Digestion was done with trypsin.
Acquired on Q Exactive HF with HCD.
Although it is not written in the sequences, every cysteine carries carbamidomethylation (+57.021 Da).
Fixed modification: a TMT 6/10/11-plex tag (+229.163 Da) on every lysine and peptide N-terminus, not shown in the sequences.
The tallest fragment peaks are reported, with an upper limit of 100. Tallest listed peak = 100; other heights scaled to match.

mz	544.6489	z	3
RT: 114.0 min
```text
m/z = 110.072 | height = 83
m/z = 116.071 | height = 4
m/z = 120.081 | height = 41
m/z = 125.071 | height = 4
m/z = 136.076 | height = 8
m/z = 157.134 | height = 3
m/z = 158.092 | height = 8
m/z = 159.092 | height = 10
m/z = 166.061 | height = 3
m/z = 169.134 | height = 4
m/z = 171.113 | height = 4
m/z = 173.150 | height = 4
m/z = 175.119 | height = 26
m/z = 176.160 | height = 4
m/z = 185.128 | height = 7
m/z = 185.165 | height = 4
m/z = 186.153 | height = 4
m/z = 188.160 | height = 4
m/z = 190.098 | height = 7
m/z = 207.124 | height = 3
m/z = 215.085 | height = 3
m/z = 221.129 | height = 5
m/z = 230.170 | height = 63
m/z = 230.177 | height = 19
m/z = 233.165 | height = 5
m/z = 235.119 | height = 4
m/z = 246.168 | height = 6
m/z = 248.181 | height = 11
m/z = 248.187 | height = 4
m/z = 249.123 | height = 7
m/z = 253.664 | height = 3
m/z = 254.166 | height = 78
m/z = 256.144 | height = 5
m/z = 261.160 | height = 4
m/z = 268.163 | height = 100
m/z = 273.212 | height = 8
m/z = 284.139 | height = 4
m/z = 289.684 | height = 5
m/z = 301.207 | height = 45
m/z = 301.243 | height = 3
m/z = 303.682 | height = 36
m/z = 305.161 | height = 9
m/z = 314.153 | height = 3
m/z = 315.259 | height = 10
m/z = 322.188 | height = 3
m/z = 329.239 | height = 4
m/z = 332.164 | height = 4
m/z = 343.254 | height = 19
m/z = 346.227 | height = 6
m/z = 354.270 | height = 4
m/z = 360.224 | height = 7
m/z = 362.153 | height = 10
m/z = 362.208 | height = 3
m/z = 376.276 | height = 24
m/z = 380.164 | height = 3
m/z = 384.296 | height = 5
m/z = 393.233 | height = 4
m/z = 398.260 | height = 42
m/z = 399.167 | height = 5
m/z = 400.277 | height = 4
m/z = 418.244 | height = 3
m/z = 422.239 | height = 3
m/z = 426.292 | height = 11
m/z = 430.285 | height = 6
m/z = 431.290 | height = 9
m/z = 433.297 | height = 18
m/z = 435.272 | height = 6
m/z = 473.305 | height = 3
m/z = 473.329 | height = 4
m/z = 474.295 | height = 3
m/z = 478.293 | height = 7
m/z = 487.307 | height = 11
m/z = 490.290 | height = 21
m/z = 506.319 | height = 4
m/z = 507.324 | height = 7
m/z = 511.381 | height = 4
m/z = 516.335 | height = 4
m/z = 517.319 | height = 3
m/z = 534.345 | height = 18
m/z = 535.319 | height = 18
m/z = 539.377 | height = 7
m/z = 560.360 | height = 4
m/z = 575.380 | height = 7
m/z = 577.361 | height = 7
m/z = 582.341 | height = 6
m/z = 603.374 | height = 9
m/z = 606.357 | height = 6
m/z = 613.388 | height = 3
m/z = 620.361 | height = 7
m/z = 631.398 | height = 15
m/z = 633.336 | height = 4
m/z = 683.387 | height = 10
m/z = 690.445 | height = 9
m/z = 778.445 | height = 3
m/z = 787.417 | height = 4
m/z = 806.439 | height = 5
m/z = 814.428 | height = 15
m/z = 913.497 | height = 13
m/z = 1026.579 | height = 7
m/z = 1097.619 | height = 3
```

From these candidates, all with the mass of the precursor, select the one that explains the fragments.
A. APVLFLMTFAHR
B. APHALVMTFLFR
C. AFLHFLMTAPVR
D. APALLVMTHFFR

APHALVMTFLFR, choice B. b and y ions matched in the spectrum: 3 for A, 16 for B, 2 for C and 5 for D.

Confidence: near certain, 99%
Fragment matches: 175.119: y1 | 322.188: y2 | 435.272: y3 | 582.341: y4 | 683.387: y5 | 814.428: y6 | 913.497: y7 | 1026.579: y8 | 1097.619: y9 | 301.207: b1 | 398.260: b2 | 535.319: b3 | 268.163: b3++ | 606.357: b4 | 303.682: b4++ | 360.224: b5++ | 158.092: y1-NH3 | 305.161: y2-NH3 | 418.244: y3-NH3 | 273.212: a1 | 507.324: a3 | 157.134: internal AL-CO | 185.128: internal AL | 207.124: internal PH-CO | 221.129: internal TF-CO | 233.165: internal FL-CO | 235.119: internal PH | 249.123: internal TF | 261.160: internal FL | 314.153: internal VMT-H2O | 332.164: internal VMT | 362.153: internal MTF-H2O | 362.208: internal TFL | 380.164: internal MTF | 110.072: immonium H | 120.081: immonium F | 230.170: intact tag